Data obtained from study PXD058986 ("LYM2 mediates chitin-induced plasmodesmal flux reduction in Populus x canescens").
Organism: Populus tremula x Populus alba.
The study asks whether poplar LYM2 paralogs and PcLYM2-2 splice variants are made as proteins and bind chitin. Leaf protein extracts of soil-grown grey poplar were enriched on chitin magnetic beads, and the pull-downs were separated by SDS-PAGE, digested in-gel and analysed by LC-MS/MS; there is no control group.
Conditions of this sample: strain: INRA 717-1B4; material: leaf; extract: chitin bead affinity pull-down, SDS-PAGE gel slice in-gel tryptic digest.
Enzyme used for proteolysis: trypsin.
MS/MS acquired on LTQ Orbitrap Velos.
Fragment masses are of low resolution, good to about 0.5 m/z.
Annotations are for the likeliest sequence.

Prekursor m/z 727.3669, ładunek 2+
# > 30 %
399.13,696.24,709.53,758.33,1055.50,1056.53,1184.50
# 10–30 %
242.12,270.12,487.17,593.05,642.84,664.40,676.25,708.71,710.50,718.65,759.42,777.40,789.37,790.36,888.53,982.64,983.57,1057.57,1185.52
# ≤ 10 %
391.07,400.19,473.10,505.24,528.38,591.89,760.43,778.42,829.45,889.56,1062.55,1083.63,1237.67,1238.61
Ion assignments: 242.12 a2, 270.12 b2, 399.13 b3, 400.19 b3 iso1, 487.17 y4, 528.38 y10(2+), 593.05 y11(2+), 696.24 b6, 718.65 p-H2O(2+), 758.33 y7, 759.42 y7 iso1, 829.45 y8, 1055.50 y10, 1056.53 y10 iso1, 1184.50 y11, 1185.52 y11 iso1
Proposed sequence: [Carbamidomethyl]-IVEPEAPSSPSQR
P(correct): 35%
Neutral mass: 1452.719 Da